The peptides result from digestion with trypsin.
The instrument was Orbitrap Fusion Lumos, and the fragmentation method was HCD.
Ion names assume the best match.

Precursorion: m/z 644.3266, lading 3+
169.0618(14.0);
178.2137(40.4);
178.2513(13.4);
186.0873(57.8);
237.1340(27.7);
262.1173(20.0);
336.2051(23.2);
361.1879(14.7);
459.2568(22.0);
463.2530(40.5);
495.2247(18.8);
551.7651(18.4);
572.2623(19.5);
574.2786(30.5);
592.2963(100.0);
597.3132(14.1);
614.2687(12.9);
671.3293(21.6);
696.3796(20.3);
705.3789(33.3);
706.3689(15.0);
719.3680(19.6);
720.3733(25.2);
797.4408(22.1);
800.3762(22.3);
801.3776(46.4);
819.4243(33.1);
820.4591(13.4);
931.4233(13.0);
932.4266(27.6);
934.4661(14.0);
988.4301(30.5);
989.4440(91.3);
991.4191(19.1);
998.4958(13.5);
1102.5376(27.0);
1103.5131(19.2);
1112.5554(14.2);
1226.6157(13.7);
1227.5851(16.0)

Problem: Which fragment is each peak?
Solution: y4 (463.2530), y5 +E (592.2963), y6 +I (705.3789), y7 +N (819.4243), b3 +GGF (262.1173), b4 +V (361.1879), b6 +VH (597.3132), b7 +V (696.3796), b8 +T (797.4408), b10 +NS (998.4958), b11 +N (1112.5554), b12 +N (1226.6157), y5-18 (574.2786), VVH internal (336.2051)

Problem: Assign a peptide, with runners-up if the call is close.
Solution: GGFVVHVTNSNNIESTQK
Certainty: confident, 99%

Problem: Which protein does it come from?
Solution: Cytochrome f (petA, M9PQX6), residues 224 to 241.

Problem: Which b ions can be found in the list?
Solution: b3, b4, b6, b7, b8, b10, b11 and b12.